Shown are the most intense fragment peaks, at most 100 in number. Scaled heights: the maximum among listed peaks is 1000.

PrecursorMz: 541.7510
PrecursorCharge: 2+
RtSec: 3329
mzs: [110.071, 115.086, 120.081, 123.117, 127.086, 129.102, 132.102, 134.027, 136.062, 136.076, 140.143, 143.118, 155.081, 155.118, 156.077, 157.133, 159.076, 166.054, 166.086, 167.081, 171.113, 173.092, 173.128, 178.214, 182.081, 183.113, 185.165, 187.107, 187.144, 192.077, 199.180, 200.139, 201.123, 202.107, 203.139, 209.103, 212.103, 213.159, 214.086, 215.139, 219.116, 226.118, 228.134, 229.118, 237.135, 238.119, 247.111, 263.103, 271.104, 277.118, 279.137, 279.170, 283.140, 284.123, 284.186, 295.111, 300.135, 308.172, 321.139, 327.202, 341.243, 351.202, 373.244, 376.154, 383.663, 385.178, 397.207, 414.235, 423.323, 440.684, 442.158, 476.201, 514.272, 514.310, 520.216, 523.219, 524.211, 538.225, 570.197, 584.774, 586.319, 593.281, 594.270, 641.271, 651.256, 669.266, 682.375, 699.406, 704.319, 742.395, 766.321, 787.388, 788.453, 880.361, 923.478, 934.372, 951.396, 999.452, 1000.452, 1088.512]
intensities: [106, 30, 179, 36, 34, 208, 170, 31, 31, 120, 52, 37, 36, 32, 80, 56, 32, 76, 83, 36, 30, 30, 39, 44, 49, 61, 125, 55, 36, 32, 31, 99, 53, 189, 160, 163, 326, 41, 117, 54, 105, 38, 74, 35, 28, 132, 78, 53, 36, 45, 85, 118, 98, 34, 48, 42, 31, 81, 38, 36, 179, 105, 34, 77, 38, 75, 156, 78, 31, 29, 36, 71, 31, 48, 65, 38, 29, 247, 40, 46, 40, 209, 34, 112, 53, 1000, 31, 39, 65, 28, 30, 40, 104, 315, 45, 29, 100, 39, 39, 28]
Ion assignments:
| m/z | ion |
|---|---|
| 110.071 | H immonium |
| 132.102 | y1 |
| 203.139 | y2 |
| 209.103 | b2 |
| 283.140 | int. PNA |
| 308.172 | b3 |
| 383.663 | b7(2+) |
| 397.207 | y4-NH3 |
| 414.235 | y4 |
| 440.684 | b8(2+) |
| 476.201 | b9(2+) |
| 520.216 | b5-H2O |
| 538.225 | b5 |
| 641.271 | a6 |
| 651.256 | b6-H2O |
| 669.266 | b6 |
| 766.321 | b7 |
| 880.361 | b8 |
| 934.372 | b9-NH3 |
| 951.396 | b9 |
Best match: AHVDDMPNAL
Probability: 99%
Modified residues: none
Elemental formula: C45H71N13O16S
Calculated monoisotopic mass: 1081.4862 Da
Precursor error: +1.1 ppm
Intensity explained: 37%
Cleavages seen: 7 of 9
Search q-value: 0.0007
Protein: Hemoglobin subunit alpha (HBA1, P69905)
Order taken from the database: A1-H2

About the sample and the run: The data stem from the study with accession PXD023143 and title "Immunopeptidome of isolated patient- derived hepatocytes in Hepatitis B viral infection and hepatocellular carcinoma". The sample was sourced from Homo sapiens. Data were acquired on peptides that had not been treated with a protease. Tandem mass spectra were obtained on Orbitrap Fusion Lumos by means of HCD fragmentation.